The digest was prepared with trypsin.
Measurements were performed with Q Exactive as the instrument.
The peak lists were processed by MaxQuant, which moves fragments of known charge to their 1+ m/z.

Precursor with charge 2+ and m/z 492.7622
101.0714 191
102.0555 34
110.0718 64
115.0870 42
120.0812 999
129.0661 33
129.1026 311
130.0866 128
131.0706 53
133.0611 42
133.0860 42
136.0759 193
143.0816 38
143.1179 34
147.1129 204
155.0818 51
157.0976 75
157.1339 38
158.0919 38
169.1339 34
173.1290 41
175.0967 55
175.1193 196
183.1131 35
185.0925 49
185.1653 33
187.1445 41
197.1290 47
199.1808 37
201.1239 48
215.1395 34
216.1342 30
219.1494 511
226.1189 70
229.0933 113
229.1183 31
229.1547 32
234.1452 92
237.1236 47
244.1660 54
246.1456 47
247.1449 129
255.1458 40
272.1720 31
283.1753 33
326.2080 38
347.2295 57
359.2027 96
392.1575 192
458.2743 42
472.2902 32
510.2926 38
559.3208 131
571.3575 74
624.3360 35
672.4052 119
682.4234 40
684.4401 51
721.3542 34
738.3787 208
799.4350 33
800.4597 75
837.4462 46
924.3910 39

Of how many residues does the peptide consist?
Number of residues: 8.

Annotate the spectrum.
y1 +K	147.1129
y2 +S	234.1452
y3 +L	347.2295
y4 +Y	510.2926
y5 +N	624.3360
y6 +N	738.3787
y7 +V	837.4462
b2 +FV	247.1449
y1-H2O	129.1026
y1-NH3	130.0866
y2-H2O	216.1342
y6-NH3	721.3542
a2	219.1494
int(LS-CO)	173.1290
int(LS-H2O)	183.1131
int(LS)	201.1239
int(NN)	229.0933
int(NNY)	392.1575
F immonium	120.0812
Y immonium	136.0759

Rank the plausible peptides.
{"FVNNYLSK": "confident, 99%"}

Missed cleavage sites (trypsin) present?
No, none.